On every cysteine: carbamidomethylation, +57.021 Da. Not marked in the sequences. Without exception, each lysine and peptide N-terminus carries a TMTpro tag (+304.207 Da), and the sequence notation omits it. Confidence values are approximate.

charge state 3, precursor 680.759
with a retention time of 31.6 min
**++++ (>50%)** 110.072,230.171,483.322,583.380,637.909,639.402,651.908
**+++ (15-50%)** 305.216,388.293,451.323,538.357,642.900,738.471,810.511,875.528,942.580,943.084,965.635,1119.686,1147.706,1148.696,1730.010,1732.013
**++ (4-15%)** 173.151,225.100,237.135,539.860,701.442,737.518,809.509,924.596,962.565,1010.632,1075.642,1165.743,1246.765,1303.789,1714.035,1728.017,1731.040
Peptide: KIDLSHVTSK [99%]
PTMs: only the fixed ones; Molecular formula: C73[13C]21H161N17[15N]6O25; Bond coverage: 8 of 9; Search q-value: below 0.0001; Protein match: Microtubule-associated protein 2 (Map2, P20357); Observed mass: 2039.255 Da; Order not fixed by the main ion series: I2-D3
Fragment assignments:
y3: 639.402
b3++: 483.322
b5++: 583.380
b6++: 651.908
H immonium: 110.072
y4: 738.471
y2: 538.357
y1: 451.323
b3: 965.635
intact tag: 305.216
y5: 875.528
b6-H2O++: 642.900
b1: 737.518
y7: 1075.642
b4++: 539.860
y6: 962.565
b7++: 701.442
internal SH: 225.100
b5: 1165.743
internal HV: 237.135

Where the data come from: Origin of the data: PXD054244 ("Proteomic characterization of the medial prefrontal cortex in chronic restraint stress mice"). Sample species: Mus musculus. Sample details: material: medial prefrontal cortex. Enzyme: trypsin. The experiment used Orbitrap Fusion Lumos as its mass spectrometer.